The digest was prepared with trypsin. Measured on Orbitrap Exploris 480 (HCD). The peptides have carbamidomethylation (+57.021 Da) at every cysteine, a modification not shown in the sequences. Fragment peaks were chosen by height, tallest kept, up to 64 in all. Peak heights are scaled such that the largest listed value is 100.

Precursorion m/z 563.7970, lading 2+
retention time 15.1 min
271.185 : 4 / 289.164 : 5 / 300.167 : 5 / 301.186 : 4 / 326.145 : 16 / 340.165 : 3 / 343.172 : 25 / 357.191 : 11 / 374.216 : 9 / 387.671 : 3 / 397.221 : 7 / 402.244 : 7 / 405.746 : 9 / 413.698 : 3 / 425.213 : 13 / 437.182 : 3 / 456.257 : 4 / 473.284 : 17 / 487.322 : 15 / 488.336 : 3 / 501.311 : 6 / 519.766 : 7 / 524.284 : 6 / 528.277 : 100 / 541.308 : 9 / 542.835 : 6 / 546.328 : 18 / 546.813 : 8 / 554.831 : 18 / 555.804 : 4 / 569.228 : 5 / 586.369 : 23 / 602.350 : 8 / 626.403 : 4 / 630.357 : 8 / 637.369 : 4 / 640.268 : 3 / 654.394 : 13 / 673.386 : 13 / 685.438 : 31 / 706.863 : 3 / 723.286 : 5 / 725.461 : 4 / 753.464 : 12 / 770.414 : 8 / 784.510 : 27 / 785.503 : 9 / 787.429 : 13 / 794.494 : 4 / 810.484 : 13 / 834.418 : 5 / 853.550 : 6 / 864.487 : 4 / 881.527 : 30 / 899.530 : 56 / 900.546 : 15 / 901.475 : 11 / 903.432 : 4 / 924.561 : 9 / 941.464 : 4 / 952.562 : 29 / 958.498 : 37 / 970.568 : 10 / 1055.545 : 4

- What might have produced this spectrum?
  APGNNADIGGLK - secure

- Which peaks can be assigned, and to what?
  y5 487.322, y6 602.350, y7 673.386, y8 787.429, y9 901.475, y10 958.498, y11 1055.545, y11^2+ 528.277, b4 340.165, b7 640.268, y10-NH3 941.464, y11-NH3^2+ 519.766, b5-NH3 437.182, int. PGNNAD 569.228
Likely also present: ARDVVIVGAAR (2+, m/z 563.84): b3 343.172, y4 374.216, y5 473.284, b5 541.308, y6 586.369, b6 654.394, y7 685.438, b7 753.464, b8 810.484, y9 899.530, b10 952.562